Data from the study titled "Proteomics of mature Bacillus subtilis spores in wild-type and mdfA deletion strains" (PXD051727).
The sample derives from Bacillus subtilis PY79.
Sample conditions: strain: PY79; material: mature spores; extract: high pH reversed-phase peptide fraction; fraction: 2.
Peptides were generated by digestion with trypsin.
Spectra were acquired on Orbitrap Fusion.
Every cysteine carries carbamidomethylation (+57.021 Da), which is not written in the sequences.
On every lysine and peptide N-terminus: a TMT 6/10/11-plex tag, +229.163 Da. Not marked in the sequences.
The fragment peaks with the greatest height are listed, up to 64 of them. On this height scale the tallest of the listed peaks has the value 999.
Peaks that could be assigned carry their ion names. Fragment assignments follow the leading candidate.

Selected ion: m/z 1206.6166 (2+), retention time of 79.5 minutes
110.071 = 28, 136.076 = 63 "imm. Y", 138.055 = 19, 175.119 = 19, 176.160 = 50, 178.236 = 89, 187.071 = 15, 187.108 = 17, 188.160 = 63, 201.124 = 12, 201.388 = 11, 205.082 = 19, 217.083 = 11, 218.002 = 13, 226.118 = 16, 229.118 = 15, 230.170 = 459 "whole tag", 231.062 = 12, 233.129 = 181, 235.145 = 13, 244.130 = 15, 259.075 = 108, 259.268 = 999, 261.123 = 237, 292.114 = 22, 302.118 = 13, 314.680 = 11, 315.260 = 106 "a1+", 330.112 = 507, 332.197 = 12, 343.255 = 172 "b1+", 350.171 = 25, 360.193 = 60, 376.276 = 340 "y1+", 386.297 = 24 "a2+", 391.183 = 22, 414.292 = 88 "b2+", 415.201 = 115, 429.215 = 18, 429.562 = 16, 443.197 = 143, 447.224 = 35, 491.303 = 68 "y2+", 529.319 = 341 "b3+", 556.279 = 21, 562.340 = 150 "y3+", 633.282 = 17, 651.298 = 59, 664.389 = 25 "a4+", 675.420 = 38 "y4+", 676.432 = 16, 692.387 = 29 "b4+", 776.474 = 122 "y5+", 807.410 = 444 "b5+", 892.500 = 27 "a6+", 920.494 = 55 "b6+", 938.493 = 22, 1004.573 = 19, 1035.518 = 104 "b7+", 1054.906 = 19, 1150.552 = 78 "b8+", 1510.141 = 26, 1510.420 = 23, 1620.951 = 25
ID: LADYDIN[Deamidated]DEQLDTIADK as its M+1 isotope, probability 90%
Elemental formula: C99[13C]8H169N21[15N]2O39
Monoisotopic mass: 2410.2157 Da
Intensity explained: 46%
Protein: Probable NADH-dependent butanol dehydrogenase 1 (yugJ, O05239)
Precursor neutral mass: 2411.219 Da (M+1 peak)
Order not shown by the fragments: E9-D12